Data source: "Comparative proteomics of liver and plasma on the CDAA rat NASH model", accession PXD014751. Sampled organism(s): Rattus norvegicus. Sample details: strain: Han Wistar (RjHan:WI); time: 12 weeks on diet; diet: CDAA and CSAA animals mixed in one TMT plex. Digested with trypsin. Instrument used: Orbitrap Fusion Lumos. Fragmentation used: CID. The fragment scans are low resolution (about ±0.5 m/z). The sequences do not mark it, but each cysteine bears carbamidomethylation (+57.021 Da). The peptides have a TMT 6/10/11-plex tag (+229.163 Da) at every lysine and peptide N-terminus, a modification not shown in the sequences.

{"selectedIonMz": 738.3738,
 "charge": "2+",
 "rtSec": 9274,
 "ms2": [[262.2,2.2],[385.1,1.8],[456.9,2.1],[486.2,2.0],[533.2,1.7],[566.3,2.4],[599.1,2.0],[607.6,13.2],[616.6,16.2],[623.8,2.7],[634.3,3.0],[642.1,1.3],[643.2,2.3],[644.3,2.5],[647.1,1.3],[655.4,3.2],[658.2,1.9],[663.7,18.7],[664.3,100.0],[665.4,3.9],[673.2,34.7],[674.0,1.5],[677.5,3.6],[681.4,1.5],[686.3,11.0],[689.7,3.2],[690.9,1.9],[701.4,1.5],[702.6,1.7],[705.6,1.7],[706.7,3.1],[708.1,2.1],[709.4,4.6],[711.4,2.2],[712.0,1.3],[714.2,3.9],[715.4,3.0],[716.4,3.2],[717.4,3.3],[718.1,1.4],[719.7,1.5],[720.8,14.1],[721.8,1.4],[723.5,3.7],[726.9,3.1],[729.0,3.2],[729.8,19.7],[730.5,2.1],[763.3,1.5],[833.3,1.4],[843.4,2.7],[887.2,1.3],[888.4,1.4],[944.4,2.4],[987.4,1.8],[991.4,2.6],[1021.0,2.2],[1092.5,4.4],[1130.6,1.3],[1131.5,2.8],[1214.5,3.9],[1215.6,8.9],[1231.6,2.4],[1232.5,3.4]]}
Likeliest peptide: EQGVDENETLL
Posterior probability: 0.75
What each peak is: 643.2 b4, 1214.5 b9-NH3, 1231.6 b9